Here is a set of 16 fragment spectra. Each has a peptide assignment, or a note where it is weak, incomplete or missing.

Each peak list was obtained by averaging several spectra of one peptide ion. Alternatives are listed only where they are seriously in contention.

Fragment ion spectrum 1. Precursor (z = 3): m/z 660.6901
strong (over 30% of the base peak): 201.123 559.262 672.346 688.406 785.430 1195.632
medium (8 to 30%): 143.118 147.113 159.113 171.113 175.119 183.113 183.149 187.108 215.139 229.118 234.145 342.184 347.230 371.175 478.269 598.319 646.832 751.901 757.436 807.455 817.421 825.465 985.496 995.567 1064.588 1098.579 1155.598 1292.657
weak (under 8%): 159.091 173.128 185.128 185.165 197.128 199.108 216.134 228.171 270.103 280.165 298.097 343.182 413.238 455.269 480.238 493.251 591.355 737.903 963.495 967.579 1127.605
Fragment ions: y1 = 147.113 | Imm-W = 159.091 | int. LS-CO = 173.128 | int. LS-H2O = 183.113 | int. LS = 201.123 | y2-H2O = 216.134 | int. DL = 229.118 | y2 = 234.145 | int. C[Carbamidomethyl]H-CO = 270.103 | int. C[Carbamidomethyl]H = 298.097 | int. PLM = 342.184 | int. PLM M+1 = 343.182 | y3 = 347.230 | int. PLC[Carbamidomethyl] = 371.175 | y7²⁺ = 413.238 | int. PLML = 455.269 | y4 = 478.269 | y8²⁺ = 493.251 | b4 = 559.262 | y5 = 591.355 | y10²⁺ = 598.319 | b10²⁺ = 646.832 | b5 = 672.346 | y6 = 688.406 | b12²⁺ = 751.901 | a6 = 757.436 | b6 = 785.430 | y7-H2O = 807.455 | b13²⁺ = 817.421 | y7 = 825.465 | a8 = 967.579 | y8 = 985.496 | b8 = 995.567 | y9 = 1098.579 | a9 = 1127.605 | b9 = 1155.598 | y10 = 1195.632 | b10 = 1292.657
Call: RTWDLIPLC[Carbamidomethyl]HPLMLSK
Posterior probability: 0.99
Modifications: carbamidomethylation on C9; Calculated monoisotopic mass: 1979.0485 Da; Explained intensity: 83%; Bonds covered: 12 of 15

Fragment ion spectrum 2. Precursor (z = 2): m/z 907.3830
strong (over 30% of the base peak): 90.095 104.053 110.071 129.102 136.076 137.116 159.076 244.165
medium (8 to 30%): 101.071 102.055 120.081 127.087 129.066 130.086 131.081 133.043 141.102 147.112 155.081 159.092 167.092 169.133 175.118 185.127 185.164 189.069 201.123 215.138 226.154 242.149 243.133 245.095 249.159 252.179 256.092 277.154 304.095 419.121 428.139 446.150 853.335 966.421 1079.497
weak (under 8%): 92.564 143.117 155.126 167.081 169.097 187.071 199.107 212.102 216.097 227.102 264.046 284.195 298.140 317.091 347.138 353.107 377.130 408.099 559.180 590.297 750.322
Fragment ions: Imm-M = 104.053 | y1-H2O = 129.102 | y1-NH3 = 130.086 | a2 = 131.081 | Imm-C(cam) = 133.043 | y1 = 147.112 | b2 = 159.076 | y2-H2O = 226.154 | y2 = 244.165 | int. MGD = 304.095 | b4 = 347.138 | int. LCC[Carbamidomethyl] = 377.130 | int. C[Carbamidomethyl]SC[Carbamidomethyl] = 408.099 | int. MGDD = 419.121 | b6-H2O = 559.180 | y5 = 590.297 | y6 = 750.322 | y7 = 853.335 | y8 = 966.421 | y9 = 1079.497
Call: SAMGDDGTILCC[Carbamidomethyl]SC[Carbamidomethyl]VPK
Posterior probability: 0.99
Modifications: carbamidomethylation on C12 and carbamidomethylation on C14; Calculated monoisotopic mass: 1812.7515 Da; Explained intensity: 46%; Bonds covered: 9 of 16

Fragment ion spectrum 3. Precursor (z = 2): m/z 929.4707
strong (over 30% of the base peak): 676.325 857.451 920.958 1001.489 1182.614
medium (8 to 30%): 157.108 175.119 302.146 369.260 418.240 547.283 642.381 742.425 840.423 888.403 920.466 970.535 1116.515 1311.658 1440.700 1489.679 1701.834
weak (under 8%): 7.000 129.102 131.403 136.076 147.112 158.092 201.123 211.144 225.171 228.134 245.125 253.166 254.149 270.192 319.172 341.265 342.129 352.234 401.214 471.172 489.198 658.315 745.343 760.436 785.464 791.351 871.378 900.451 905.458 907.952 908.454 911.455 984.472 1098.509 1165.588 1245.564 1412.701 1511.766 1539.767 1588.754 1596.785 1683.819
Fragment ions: y1-H2O = 157.108 | y1-NH3 = 158.092 | y1 = 175.119 | int. LP = 211.144 | y2-NH3 = 245.125 | b2-NH3 = 253.166 | b2 = 270.192 | y3-NH3 = 302.146 | y3 = 319.172 | a3 = 341.265 | int. PDE = 342.129 | b3-NH3 = 352.234 | b3 = 369.260 | y4-NH3 = 401.214 | y4 = 418.240 | int. PDEE = 471.172 | int. PFED = 489.198 | y5 = 547.283 | y6-H2O = 658.315 | y6 = 676.325 | b6 = 742.425 | y13²⁺ = 745.343 | y7 = 791.351 | b7-NH3 = 840.423 | b7 = 857.451 | y8-NH3 = 871.378 | y8 = 888.403 | precursor-H2O²⁺ = 920.466 | precursor-NH3²⁺ = 920.958 | b8 = 970.535 | y9 = 1001.489 | y10-H2O = 1098.509 | y10 = 1116.515 | b10-NH3 = 1165.588 | b10 = 1182.614 | y11 = 1245.564 | b11 = 1311.658 | a12 = 1412.701 | b12 = 1440.700 | y13 = 1489.679 | a13 = 1511.766 | b13 = 1539.767 | y14 = 1588.754 | b14 = 1596.785 | b15 = 1683.819 | y15 = 1701.834
Call: RLVPFEDLPDEEVGSR
Posterior probability: 0.99
Modifications: none; Calculated monoisotopic mass: 1856.9268 Da; Explained intensity: 90%; Bonds covered: 14 of 15

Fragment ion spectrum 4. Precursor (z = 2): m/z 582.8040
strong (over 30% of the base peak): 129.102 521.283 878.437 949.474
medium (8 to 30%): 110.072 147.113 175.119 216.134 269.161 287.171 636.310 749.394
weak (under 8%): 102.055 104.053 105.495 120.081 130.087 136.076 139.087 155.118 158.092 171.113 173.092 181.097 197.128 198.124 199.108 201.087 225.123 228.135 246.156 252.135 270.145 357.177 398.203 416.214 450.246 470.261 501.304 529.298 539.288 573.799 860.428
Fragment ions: Imm-E = 102.055 | Imm-F = 120.081 | y1-NH3 = 158.092 | int. AE-CO = 173.092 | y1 = 175.119 | b2-H2O = 198.124 | b2-NH3 = 199.108 | int. AE = 201.087 | b2 = 216.134 | y2 = 246.156 | b3-H2O = 269.161 | b3-NH3 = 270.145 | b3 = 287.171 | int. IDAG = 357.177 | b4-H2O = 398.203 | b4 = 416.214 | y4 = 450.246 | a5 = 501.304 | y5 = 521.283 | b5 = 529.298 | y10²⁺ = 539.288 | precursor-H2O²⁺ = 573.799 | y6 = 636.310 | y7 = 749.394 | y8-H2O = 860.428 | y8 = 878.437 | y9 = 949.474
Call: SKAEIDAGFAR
Posterior probability: 0.99
Modifications: none; Calculated monoisotopic mass: 1163.5935 Da; Explained intensity: 67%; Bonds covered: 9 of 10

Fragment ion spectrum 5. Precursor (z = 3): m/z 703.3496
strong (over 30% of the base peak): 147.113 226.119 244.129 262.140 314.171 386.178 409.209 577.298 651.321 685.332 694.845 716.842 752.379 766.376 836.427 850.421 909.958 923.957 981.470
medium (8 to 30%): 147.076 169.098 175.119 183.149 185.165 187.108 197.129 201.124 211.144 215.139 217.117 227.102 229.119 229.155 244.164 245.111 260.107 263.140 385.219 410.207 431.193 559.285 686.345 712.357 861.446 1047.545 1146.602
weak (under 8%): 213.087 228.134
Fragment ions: y1 = 147.113 | int. PA = 169.098 | int. VP = 197.129 | int. DL-CO = 201.124 | int. DL = 229.119 | y2-H2O = 244.129 | y2-NH3 = 245.111 | int. QM = 260.107 | y2 = 262.140 | y2 M+1 = 263.140 | b4 = 386.178 | y3 = 409.209 | int. PAFD = 431.193 | y5-H2O = 559.285 | y5 = 577.298 | b12²⁺ = 651.321 | b7 = 685.332 | b7 M+1 = 686.345 | y12²⁺ = 712.357 | b13²⁺ = 716.842 | b14²⁺ = 766.376 | b16²⁺ = 850.421 | b17²⁺ = 923.957 | b18²⁺ = 981.470
Call: RGGDLGEFRQGQMVPAFDK
Posterior probability: 0.90
Modifications: none; Calculated monoisotopic mass: 2107.0269 Da; Explained intensity: 63%; Bonds covered: 8 of 18

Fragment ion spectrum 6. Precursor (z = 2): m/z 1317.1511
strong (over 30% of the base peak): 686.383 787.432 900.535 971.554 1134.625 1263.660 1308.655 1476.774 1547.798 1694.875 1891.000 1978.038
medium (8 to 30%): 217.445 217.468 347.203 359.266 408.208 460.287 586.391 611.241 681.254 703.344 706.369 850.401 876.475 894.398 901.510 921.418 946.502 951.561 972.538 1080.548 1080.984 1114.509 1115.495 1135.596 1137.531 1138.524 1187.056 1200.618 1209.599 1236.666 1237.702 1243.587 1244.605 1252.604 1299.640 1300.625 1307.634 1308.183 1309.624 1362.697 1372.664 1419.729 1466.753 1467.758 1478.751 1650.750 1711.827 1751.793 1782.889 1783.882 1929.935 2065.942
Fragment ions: y3 = 359.266 | y5 = 586.391 | b6 = 703.344 | b7 = 850.401 | b8 = 921.418 | y8 = 951.561 | y21-H2O²⁺ = 1200.618 | y21²⁺ = 1209.599 | y11 = 1236.666 | precursor-H2O²⁺ = 1308.183 | precursor-NH3²⁺ = 1308.655 | y13 = 1466.753 | y13 M+1 = 1467.758 | y15-H2O = 1694.875 | y16 = 1783.882
Call: SKLENMFAN[Deamidated]MTEGEVHEVNIVLK
Posterior probability: 0.80
Competing matches: SKLEN[Deamidated]MFANMTEGEVHEVNIVLK - 0.10
These differ only in where the modification sits.

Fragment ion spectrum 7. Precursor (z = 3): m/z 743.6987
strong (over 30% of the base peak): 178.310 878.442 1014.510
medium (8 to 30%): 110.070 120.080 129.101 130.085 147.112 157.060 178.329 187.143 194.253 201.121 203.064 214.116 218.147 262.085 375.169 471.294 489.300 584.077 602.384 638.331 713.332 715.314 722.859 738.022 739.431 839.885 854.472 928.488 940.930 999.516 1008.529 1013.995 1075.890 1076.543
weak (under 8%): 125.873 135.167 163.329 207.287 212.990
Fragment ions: Imm-H = 110.070 | y1-H2O = 129.101 | y1-NH3 = 130.085 | y1 = 147.112 | y2-NH3 = 201.121 | b2 = 203.064 | int. GVG = 214.116 | y2 = 218.147 | y5-H2O = 471.294 | y5 = 489.300 | y6 = 602.384 | precursor-NH3³⁺ = 738.022 | y7 = 739.431 | y8 = 854.472 | y16²⁺ = 878.442 | b18-H2O²⁺ = 940.930 | y19²⁺ = 1013.995 | y19²⁺ M+1 = 1014.510
Call: SDN[Deamidated]GVGMTRDEVIDHLGTIAK
Posterior probability: 0.90
Modifications: deamidation on N3; Calculated monoisotopic mass: 2228.0743 Da; Explained intensity: 48%; Bonds covered: 8 of 20

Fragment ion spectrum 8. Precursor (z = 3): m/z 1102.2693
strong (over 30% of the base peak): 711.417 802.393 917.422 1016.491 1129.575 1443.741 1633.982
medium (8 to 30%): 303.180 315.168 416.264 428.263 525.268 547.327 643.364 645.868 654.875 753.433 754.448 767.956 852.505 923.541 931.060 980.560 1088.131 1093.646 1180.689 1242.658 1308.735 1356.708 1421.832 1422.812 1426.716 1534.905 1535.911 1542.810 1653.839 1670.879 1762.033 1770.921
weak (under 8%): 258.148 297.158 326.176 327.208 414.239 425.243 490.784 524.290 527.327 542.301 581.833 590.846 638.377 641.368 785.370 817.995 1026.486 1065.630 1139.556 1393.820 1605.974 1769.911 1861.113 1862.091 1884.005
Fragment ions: int. GLS = 258.148 | int. QVS-H2O = 297.158 | y2 = 303.180 | int. QVS = 315.168 | int. PLD = 326.176 | int. VQV = 327.208 | int. VQVS = 414.239 | y3 = 416.264 | int. PLDV = 425.243 | b4 = 428.263 | b10²⁺ = 490.784 | b11²⁺ = 547.327 | b12-H2O²⁺ = 581.833 | b12²⁺ = 590.846 | b13-H2O²⁺ = 645.868 | b13²⁺ = 654.875 | b14²⁺ = 711.417 | b7 = 753.433 | b7 M+1 = 754.448 | b15²⁺ = 767.956 | y6-NH3 = 785.370 | y6 = 802.393 | b8 = 852.505 | y7 = 917.422 | b9 = 923.541 | b18²⁺ = 931.060 | b10 = 980.560 | y8 = 1016.491 | b11 = 1093.646 | y9 = 1129.575 | b12 = 1180.689 | y10 = 1242.658 | b13 = 1308.735 | a14 = 1393.820 | b14 = 1421.832 | b14 M+1 = 1422.812 | y12-H2O = 1426.716 | b15 = 1534.905 | b15 M+1 = 1535.911 | a16 = 1605.974 | b16 = 1633.982 | y14-H2O = 1653.839 | b17 = 1762.033 | y15 = 1770.921 | b18 = 1861.113 | b18 M+1 = 1862.091 | y16 = 1884.005
Call: SALRPLDVAGLSQLLVQVSN[Deamidated]LIVDC[Carbamidomethyl]PEIQR
Posterior probability: 0.60
Competing matches: SALRPLDVAGLSQLLVQ[Deamidated]VSNLIVDC[Carbamidomethyl]PEIQR - 0.40
These differ only in where the modification sits.

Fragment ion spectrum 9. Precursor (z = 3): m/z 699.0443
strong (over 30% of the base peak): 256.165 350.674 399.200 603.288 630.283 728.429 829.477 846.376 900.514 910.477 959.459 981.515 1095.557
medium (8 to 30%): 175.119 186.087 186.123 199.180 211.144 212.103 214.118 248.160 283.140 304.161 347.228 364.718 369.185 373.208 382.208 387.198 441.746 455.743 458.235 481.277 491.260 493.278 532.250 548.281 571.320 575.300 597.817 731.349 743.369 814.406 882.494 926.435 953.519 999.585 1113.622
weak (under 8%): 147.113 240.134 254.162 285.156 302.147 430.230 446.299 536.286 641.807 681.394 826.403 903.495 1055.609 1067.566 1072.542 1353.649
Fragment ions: y1 = 147.113 | int. NA = 186.087 | int. PL = 211.144 | int. PN = 212.103 | y2 = 248.160 | b2 = 254.162 | int. PNA = 283.140 | int. NAV = 285.156 | b5²⁺ = 302.147 | y3 = 347.228 | b6²⁺ = 350.674 | y7²⁺ = 364.718 | b3 = 369.185 | int. PNAV = 382.208 | b7²⁺ = 399.200 | y4 = 446.299 | b8²⁺ = 455.743 | int. PNAVV = 481.277 | b9²⁺ = 491.260 | b4 = 532.250 | a5 = 575.300 | b5 = 603.288 | y7 = 728.429 | y8 = 829.477 | a8 = 882.494 | y9 = 900.514 | b8 = 910.477 | a9 = 953.519 | b9 = 981.515 | y10 = 999.585
Call: RPDYAPPLAN[Deamidated]VATPNAVVTK
Posterior probability: 0.99
Modifications: deamidation on N10; Calculated monoisotopic mass: 2094.1110 Da; Explained intensity: 59%; Bonds covered: 16 of 19

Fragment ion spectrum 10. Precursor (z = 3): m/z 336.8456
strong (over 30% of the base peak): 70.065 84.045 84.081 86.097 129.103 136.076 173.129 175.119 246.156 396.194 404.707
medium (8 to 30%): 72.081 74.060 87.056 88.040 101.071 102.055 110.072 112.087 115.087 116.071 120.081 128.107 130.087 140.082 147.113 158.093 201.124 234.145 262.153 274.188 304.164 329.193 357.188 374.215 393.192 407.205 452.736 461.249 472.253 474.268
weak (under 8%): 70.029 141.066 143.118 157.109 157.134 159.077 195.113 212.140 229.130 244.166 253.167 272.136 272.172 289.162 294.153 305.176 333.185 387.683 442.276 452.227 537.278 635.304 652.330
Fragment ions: Imm-Q-NH3 = 84.045 | Imm-L/I = 86.097 | Imm-D = 88.040 | Imm-Q = 101.071 | Imm-R-NH3 = 112.087 | Imm-Y = 136.076 | y1-H2O = 157.109 | y1-NH3 = 158.093 | a2 = 173.129 | y1 = 175.119 | b2 = 201.124 | y2-NH3 = 229.130 | y2 = 246.156 | int. RD = 272.136 | y3-NH3 = 357.188 | y3 = 374.215 | y6-NH3²⁺ = 396.194 | y6²⁺ = 404.707 | y7-NH3²⁺ = 452.736 | y7²⁺ = 461.249 | b4 = 472.253 | y4 = 537.278
Call: SIRDYQAR
Posterior probability: 0.99
Modifications: none; Calculated monoisotopic mass: 1007.5148 Da; Explained intensity: 57%; Bonds covered: 6 of 7

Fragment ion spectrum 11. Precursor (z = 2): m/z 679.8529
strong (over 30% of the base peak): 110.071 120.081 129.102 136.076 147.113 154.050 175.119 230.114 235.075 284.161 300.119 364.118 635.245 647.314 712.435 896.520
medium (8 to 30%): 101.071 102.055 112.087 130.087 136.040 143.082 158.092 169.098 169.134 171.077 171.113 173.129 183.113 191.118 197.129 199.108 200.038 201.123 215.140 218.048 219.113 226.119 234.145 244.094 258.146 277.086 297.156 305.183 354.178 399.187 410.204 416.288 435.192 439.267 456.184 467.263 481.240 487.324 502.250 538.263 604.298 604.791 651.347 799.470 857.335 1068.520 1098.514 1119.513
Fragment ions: Imm-Q = 101.071 | Imm-E = 102.055 | y1-H2O = 129.102 | y1-NH3 = 130.087 | y1 = 147.113 | b2-CH4SO = 171.077 | b2 = 235.075 | int. VPS = 284.161 | int. PQA = 297.156 | b3-CH4SO = 300.119 | int. PQAG = 354.178 | b3 = 364.118 | b4-CH4SO = 399.187 | int. PSPQ = 410.204 | y4 = 416.288 | int. PQAGI = 467.263 | int. PSPQA = 481.240 | y5 = 487.324 | int. PSPQAG = 538.263 | y7 = 712.435 | y8 = 799.470 | y9 = 896.520
Call: SM[Oxidation]EVPSPQAGIVK
Posterior probability: 0.99
Modifications: oxidation on M2; Calculated monoisotopic mass: 1357.6912 Da; Explained intensity: 42%; Bonds covered: 8 of 12

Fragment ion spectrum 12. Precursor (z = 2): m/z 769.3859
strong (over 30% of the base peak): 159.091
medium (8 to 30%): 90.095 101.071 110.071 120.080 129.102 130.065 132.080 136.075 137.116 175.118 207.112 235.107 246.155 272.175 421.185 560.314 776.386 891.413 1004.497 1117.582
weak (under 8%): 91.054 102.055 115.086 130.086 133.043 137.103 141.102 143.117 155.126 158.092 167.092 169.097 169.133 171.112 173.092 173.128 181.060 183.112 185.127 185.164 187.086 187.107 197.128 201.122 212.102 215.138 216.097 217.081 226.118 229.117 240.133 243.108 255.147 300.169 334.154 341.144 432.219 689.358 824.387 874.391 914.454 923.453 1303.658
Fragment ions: Imm-E = 102.055 | Imm-F = 120.080 | y1-NH3 = 158.092 | Imm-W = 159.091 | y1 = 175.118 | int. LD-CO = 201.122 | a2 = 207.112 | int. SE = 217.081 | int. LD = 229.117 | b2 = 235.107 | y2 = 246.155 | int. WL-CO = 272.175 | int. WL = 300.169 | int. FW = 334.154 | b3 = 421.185 | y4 = 432.219 | y5 = 560.314 | y6 = 689.358 | y7 = 776.386 | y8-NH3 = 874.391 | y8 = 891.413 | y9 = 1004.497 | y10 = 1117.582 | y11 = 1303.658
Call: SFWLLDSEKGEAR
Posterior probability: 0.99
Modifications: none; Calculated monoisotopic mass: 1536.7573 Da; Explained intensity: 58%; Bonds covered: 10 of 12

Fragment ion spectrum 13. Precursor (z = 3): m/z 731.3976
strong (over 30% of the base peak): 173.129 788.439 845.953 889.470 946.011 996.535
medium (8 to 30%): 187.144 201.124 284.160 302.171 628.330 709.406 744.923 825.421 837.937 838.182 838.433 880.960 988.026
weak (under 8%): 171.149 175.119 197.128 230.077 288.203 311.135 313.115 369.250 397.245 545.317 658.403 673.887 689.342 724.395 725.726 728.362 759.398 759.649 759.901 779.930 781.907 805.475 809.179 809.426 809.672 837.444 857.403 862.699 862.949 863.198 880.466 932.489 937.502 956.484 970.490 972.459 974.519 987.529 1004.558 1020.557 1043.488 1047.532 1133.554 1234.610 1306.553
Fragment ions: a2 = 173.129 | b2 = 201.124 | b3-H2O = 284.160 | b3 = 302.171 | b4-H2O = 397.245 | y5 = 545.317 | y6 = 658.403 | y12²⁺ = 673.887 | y13²⁺ = 709.406 | precursor-NH3³⁺ = 725.726 | y14²⁺ = 744.923 | y15-NH3²⁺ = 779.930 | y15²⁺ = 788.439 | y7 = 805.475 | y16-NH3²⁺ = 837.444 | y16²⁺ = 845.953 | y17-H2O²⁺ = 880.466 | y17-NH3²⁺ = 880.960 | y17²⁺ = 889.470 | y18-NH3²⁺ = 937.502 | y18²⁺ = 946.011 | y19-H2O²⁺ = 987.529 | y19-NH3²⁺ = 988.026 | y19²⁺ = 996.535 | y9 = 1020.557
Call: SITLSDSAAARVNTFLANRGK
Posterior probability: 0.99
Modifications: none; Calculated monoisotopic mass: 2191.1709 Da; Explained intensity: 71%; Bonds covered: 12 of 20

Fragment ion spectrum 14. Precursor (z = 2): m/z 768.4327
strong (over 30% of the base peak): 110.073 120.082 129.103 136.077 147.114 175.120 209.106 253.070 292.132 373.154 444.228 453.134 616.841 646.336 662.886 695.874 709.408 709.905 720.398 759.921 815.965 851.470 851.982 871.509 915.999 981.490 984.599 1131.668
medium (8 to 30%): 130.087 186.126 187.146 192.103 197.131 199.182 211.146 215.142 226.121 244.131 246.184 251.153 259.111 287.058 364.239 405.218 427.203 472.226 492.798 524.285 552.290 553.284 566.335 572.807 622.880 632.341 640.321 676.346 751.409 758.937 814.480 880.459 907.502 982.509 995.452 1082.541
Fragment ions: Imm-F = 120.082 | y1 = 175.120 | b3 = 292.132 | b4 = 405.218 | y9²⁺ = 492.798 | a5 = 524.285 | b5 = 552.290 | y10²⁺ = 566.335 | y11²⁺ = 622.880 | precursor-NH3²⁺ = 759.921 | y7 = 814.480 | y8 = 871.509 | y9 = 984.599 | y10 = 1131.668
Call: SGFIFIGPKAETIR
Posterior probability: 0.90
Modifications: none; Calculated monoisotopic mass: 1534.8508 Da; Explained intensity: 25%; Bonds covered: 6 of 13

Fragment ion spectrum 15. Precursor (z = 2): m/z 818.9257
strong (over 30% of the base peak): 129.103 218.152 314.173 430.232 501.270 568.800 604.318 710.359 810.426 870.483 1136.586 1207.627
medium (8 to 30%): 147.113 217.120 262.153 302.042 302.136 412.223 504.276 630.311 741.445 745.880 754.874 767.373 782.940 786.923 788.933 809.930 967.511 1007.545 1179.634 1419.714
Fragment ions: y1-H2O = 129.103 | y1 = 147.113 | y2 = 218.152 | y4-H2O = 412.223 | y4 = 430.232 | y5 = 501.270 | b8²⁺ = 504.276 | b9²⁺ = 568.800 | b10²⁺ = 604.318 | y6 = 630.311 | b12²⁺ = 710.359 | b6 = 741.445 | b13²⁺ = 745.880 | y7 = 767.373 | precursor-H2O²⁺ = 809.930 | precursor-NH3²⁺ = 810.426 | b7 = 870.483 | b8 = 1007.545 | b9 = 1136.586 | a10 = 1179.634 | b10 = 1207.627 | b12 = 1419.714
Call: RTAWLLEHEAPDAK
Posterior probability: 0.99
Modifications: none; Calculated monoisotopic mass: 1635.8369 Da; Explained intensity: 82%; Bonds covered: 7 of 13

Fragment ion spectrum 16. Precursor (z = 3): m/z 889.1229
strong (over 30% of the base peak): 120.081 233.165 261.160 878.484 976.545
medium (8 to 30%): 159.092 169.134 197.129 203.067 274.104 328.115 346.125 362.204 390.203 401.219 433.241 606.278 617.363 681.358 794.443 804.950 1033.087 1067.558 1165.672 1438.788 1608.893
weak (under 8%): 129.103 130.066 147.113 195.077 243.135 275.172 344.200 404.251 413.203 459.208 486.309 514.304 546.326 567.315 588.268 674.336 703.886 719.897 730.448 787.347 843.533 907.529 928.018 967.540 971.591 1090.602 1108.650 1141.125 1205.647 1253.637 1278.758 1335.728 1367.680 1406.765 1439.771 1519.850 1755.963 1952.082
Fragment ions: y1-H2O = 129.103 | y1 = 147.113 | Imm-W = 159.092 | b2 = 203.067 | b3 = 274.104 | y4 = 404.251 | y5 = 567.315 | y6 = 681.358 | b8 = 787.347 | y7 = 794.443 | y8 = 907.529 | y9 = 1067.558 | y10 = 1253.637 | y11 = 1367.680
Call: SDALAAEEILTLANWC[Carbamidomethyl]LLNYSGLK
Posterior probability: 0.99
Modifications: carbamidomethylation on C16; Calculated monoisotopic mass: 2664.3469 Da; Explained intensity: 16%; Bonds covered: 12 of 23

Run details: This sample is of Escherichia coli origin. For these spectra the fragmentation method was HCD.